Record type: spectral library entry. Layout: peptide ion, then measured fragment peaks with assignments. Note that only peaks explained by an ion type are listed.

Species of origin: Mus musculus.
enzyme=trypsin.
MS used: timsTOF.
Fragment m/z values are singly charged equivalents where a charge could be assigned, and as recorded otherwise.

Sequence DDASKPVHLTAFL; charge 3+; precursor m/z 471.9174
110.072 24 [immonium H]
120.081 100 [immonium F]
132.102 54 [y1]
159.077 3 [internal-AS]
169.134 3 [internal-PV-CO]
187.144 6 [internal-LT-CO]
197.129 14 [internal-PV]
203.067 6 [a2]
215.139 4 [internal-LT]
216.134 4 [internal-SK]
231.061 20 [b2]
268.165 3 [internal-LTA-H2O]
279.170 4 [y2]
286.175 3 [internal-LTA]
302.099 7 [b3]
334.186 3 [internal-PVH]
548.315 3 [y10-NH3^2]
619.357 8 [internal-PVHLTA]
713.350 5 [b7]
822.412 9 [a8]
850.405 46 [b8]
963.488 8 [b9]
1046.527 39 [b10-H2O]
1064.538 15 [b10]
1117.568 11 [b11-H2O]
1135.575 12 [b11]
Match probability: 99%

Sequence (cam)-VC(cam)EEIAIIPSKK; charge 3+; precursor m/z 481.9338
102.055 13 [immonium E]
129.102 100 [a1]
130.086 13 [y1-NH3]
147.113 21 [y1]
230.150 11 [y4^2]
275.207 9 [y2]
313.187 21 [internal-PSK]
317.128 15 [b2]
362.241 9 [y3]
441.282 6 [y4-H2O]
446.170 10 [b3]
459.293 99 [y4]
572.376 16 [y5]
575.212 57 [b4]
685.460 8 [y6]
688.296 36 [b5]
756.496 6 [y7]
759.335 26 [b6]
Match probability: 90%